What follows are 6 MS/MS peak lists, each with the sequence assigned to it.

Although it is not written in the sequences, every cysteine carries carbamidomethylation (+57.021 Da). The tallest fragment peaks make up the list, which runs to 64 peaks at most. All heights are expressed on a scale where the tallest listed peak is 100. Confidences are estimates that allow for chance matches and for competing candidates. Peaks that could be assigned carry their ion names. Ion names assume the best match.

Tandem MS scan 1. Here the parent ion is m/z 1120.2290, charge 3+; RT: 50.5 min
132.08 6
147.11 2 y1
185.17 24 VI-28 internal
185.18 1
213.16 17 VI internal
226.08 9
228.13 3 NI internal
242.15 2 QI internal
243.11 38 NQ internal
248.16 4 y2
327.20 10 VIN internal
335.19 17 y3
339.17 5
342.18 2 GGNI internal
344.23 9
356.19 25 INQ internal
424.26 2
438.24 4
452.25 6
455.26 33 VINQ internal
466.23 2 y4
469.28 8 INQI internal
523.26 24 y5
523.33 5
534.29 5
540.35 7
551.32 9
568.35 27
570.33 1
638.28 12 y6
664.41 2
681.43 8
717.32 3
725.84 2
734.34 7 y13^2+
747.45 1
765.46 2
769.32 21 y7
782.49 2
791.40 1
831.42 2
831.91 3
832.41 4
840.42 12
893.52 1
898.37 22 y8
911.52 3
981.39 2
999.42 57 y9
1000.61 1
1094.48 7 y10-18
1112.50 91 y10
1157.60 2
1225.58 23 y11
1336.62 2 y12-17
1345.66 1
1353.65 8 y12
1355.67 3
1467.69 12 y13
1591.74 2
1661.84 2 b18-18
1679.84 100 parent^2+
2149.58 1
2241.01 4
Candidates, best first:
1) (ac)-IAKARGGNIGDGGGAADRVINQILTEMDGMSTK - probable
Share of listed intensity explained: 78%
Observed mass: 3357.665 Da
Order not fixed by the main ion series: I1-I20

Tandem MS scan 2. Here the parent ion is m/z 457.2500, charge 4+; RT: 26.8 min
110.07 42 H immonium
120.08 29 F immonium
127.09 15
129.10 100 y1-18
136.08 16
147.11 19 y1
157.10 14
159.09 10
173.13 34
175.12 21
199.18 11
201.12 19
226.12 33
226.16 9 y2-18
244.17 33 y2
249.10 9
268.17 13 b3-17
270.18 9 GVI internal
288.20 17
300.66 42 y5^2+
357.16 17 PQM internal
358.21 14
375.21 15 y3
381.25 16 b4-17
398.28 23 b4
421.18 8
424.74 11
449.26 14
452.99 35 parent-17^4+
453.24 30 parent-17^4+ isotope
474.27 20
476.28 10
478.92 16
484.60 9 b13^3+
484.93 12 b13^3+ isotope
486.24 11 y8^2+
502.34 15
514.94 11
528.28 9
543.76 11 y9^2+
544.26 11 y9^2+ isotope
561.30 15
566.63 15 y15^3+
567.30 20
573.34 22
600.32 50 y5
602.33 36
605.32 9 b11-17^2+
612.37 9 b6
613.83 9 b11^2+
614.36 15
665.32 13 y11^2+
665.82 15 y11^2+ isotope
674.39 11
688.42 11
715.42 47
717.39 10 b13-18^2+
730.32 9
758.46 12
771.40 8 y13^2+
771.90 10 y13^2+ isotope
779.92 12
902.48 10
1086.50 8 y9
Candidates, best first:
1) KGVIVDKDFSHPQMPK - secure
Share of listed intensity explained: 54%
Observed mass: 1824.971 Da
Order not fixed by the main ion series: G2-V3, F9-H11, P12-Q13

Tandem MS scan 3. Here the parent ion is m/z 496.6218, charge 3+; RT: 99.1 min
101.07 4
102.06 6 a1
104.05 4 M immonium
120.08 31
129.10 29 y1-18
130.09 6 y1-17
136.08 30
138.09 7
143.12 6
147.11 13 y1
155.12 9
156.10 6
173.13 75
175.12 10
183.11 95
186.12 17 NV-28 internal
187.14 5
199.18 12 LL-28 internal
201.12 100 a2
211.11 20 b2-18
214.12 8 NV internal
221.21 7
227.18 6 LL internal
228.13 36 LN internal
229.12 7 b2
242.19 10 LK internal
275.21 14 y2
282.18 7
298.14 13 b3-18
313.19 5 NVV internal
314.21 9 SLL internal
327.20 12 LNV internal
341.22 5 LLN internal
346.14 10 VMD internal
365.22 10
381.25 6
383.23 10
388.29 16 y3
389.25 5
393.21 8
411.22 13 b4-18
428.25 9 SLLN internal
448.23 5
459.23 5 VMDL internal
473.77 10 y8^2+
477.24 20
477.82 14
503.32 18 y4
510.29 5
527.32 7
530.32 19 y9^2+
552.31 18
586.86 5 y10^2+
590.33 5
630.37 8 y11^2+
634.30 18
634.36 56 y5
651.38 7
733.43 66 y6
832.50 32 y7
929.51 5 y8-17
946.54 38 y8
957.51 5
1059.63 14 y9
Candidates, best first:
1) Q(deam)VSLLNVVMDLKK - secure
Share of listed intensity explained: 60%
Observed mass: 1486.844 Da
Order not fixed by the main ion series: Q1-V2

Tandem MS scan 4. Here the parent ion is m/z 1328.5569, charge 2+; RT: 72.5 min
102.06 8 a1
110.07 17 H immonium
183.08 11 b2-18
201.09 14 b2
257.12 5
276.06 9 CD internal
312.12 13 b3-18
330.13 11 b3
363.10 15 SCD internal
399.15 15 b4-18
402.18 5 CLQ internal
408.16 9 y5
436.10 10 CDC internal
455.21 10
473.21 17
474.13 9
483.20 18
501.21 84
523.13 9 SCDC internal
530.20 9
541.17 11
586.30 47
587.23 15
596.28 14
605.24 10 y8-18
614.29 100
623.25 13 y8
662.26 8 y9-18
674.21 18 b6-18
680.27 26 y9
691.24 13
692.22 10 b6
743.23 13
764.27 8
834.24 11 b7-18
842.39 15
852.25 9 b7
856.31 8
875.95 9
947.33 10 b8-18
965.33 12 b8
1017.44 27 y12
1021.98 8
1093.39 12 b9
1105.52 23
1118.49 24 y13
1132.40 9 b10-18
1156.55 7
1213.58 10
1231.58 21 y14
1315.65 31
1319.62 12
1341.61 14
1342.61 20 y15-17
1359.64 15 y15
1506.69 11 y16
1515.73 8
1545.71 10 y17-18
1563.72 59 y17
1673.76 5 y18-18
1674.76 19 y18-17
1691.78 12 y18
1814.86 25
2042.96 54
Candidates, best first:
1) EAESCDCLQGFQLTHSLGGGTGSGMG - secure
Share of listed intensity explained: 46%
Observed mass: 2655.099 Da
Order not fixed by the main ion series: E1-A2, S4-D6, H15-L17, G19-T21, G22-G26

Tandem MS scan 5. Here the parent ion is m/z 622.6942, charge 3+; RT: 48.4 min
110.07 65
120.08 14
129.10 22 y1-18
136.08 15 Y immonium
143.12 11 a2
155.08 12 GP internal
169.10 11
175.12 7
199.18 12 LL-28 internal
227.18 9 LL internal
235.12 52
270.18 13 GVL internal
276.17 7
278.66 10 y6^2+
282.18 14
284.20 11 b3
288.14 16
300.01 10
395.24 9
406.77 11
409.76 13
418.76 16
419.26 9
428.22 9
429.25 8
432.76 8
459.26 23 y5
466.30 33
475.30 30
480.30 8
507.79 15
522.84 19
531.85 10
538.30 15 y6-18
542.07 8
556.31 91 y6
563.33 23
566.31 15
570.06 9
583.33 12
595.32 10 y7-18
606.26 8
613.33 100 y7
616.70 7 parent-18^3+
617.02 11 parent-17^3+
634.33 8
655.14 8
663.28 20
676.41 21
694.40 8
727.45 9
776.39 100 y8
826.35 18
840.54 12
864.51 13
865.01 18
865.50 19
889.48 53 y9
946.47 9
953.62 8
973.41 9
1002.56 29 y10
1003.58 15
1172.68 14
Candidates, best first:
1) LGIAQPKGVLLYGPPGTGK - probable
Share of listed intensity explained: 45%
Observed mass: 1865.061 Da
Order not fixed by the main ion series: L1-I3, A4-V9, P15-K19

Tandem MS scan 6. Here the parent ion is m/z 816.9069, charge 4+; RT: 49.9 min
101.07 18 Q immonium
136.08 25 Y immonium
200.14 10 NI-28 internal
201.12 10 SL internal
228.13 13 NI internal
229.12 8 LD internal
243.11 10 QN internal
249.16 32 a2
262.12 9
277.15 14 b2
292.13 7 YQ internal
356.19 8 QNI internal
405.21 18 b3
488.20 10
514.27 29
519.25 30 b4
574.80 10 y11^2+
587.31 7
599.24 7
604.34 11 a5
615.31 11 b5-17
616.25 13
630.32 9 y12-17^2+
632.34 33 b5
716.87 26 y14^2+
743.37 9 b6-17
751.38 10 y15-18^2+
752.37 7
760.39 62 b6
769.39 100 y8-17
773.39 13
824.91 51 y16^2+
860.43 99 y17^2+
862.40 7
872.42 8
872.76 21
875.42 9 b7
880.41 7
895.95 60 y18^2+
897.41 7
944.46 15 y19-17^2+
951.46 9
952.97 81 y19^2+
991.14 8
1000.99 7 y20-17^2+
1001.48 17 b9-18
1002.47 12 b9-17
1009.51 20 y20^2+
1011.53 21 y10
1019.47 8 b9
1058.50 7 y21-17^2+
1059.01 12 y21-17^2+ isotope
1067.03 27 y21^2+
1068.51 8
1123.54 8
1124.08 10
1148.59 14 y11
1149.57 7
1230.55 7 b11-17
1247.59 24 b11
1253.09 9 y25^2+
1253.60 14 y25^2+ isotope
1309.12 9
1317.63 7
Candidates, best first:
1) IYQNIQDGSLDLNAAESGVQHKPSAPQ(deam)GGRL - probable
Share of listed intensity explained: 83%
Observed mass: 3263.598 Da
Order not fixed by the main ion series: I1-Y2, G8-S9, E16-S17, G18-Q20, K22-L31

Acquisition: The origin of the sample is Homo sapiens. Tandem mass spectra were obtained by HCD.